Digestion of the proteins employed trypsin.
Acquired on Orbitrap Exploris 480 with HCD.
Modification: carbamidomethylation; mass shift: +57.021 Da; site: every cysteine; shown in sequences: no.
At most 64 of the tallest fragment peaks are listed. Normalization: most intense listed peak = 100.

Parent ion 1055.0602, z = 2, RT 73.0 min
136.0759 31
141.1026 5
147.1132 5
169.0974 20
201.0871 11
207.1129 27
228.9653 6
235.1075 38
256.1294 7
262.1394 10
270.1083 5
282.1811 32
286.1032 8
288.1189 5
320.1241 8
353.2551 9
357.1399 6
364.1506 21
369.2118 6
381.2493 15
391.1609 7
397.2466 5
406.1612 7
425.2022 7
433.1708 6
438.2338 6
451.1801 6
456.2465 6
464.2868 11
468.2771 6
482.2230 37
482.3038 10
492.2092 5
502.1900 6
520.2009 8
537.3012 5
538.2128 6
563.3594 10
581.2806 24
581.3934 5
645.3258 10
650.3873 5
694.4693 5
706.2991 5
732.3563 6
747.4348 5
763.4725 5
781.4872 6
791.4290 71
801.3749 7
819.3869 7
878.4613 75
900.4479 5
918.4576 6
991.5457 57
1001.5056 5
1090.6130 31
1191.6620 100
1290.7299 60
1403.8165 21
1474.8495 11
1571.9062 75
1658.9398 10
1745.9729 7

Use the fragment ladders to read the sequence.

The 2+ precursor at m/z 1055.0602 corresponds to a neutral mass of 2108.106 Da.

The y-ion series, read from the C-terminus, with a start of 19.018 (water plus a proton):
y1 147.1132: +128.0954 = K
y2 262.1394: +115.0262 = D
y3 425.2022: +163.0628 = Y
y4 482.2230: +57.0208 = G
y? 791.4290: +309.2060 = residues not identified by this step
y? 878.4613: +87.0323 = S
y? 991.5457: +113.0844 = L/I
y? 1090.6130: +99.0673 = V
y? 1191.6620: +101.0490 = T
y? 1290.7299: +99.0679 = V
y? 1403.8165: +113.0866 = L/I
y? 1474.8495: +71.0330 = A
y? 1571.9062: +97.0567 = P
y? 1658.9398: +87.0336 = S
y? 1745.9729: +87.0331 = S
Delta (MH+ - last y): 363.14 = residues not identified by this step

b series | from N-terminus | start H+ (1.007):
b2 235.1075: +234.1002 = a gap that may be A + Y, or F + S, or H + P (this step gives no order)
b3 364.1506: +129.0431 = E
b4 451.1801: +87.0295 = S
b5 538.2128: +87.0327 = S
b7 706.2991: +168.0863 = a gap that may be A + P (this step gives no order)
b8 819.3869: +113.0878 = L/I
b9 918.4576: +99.0707 = V

Result: <234.1002>ESSPALVTVLS<309.2060>GYDK, incomplete where a mass is shown. L = Leu or Ile.

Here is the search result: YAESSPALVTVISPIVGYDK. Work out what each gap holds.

- YA: calculated 234.100, observed 234.1002
- PIV: calculated 309.205, observed 309.2060
Whole peptide: calculated 2108.104 Da, measured 2108.106.

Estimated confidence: 0.99
Assignments:
- 147.1132: y1
- 262.1394: y2
- 425.2022: y3
- 482.2230: y4
- 791.4290: y7
- 878.4613: y8
- 991.5457: y9
- 1090.6130: y10
- 1191.6620: y11
- 1290.7299: y12
- 1403.8165: y13
- 1474.8495: y14
- 1571.9062: y15
- 1658.9398: y16
- 1745.9729: y17
- 235.1075: b2
- 364.1506: b3
- 451.1801: b4
- 538.2128: b5
- 706.2991: b7
- 819.3869: b8
- 918.4576: b9
- 537.3012: y10-NH3(2+)
- 433.1708: b4-H2O
- 520.2009: b5-H2O
- 801.3749: b8-H2O
- 900.4479: b9-H2O
- 207.1129: a2
- 141.1026: PA-CO internal
- 169.0974: PA internal
- 201.0871: AE internal
- 256.1294: SPA internal
- 270.1083: AES-H2O internal
- 282.1811: PAL internal
- 288.1189: AES internal
- 369.2118: SPAL internal
- 381.2493: PALV internal
- 397.2466: VISP internal
- 645.3258: PIVGYD internal
- 136.0759: Imm-Y